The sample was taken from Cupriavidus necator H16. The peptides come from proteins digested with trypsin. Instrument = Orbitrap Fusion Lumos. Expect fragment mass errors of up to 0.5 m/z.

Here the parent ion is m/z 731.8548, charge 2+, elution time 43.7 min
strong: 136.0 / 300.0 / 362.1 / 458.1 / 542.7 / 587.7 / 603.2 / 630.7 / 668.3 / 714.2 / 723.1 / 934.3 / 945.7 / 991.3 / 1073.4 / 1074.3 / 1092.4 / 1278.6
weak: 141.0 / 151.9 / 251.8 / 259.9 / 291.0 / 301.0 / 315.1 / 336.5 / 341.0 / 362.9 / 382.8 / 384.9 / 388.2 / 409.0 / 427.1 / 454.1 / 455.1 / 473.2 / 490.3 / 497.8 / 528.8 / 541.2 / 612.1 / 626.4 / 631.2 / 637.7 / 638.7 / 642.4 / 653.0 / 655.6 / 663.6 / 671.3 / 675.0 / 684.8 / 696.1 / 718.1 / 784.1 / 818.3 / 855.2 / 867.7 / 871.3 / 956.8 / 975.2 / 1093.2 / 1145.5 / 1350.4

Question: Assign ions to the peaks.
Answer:
m/z 291.0: y3
m/z 300.0: b3
m/z 362.1: y4
m/z 454.1: b5-H2O
m/z 612.1: b7-H2O
m/z 630.7: y14-H2O++
m/z 723.1: p-H2O++
m/z 934.3: y10
m/z 991.3: y11
m/z 1073.4: a12
m/z 1092.4: y12
m/z 1145.5: y13-H2O
m/z 1278.6: y14

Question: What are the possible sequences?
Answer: IADATGTDEGAVASGK
Reliability: 99%
Close rivals: none close

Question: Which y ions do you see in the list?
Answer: y3, y4, y10, y11, y12 and y14.

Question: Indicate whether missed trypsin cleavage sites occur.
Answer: Missed cleavages: none.

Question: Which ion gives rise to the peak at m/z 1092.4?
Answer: m/z 1092.4 is y12: the last 12 residues (TGTDEGAVASGK), charge 1+.

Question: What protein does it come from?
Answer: Probable Ni/Fe-hydrogenase B-type cytochrome subunit (hoxZ, P31898), residues 10 to 25 (other genes whose proteins hold it: 1).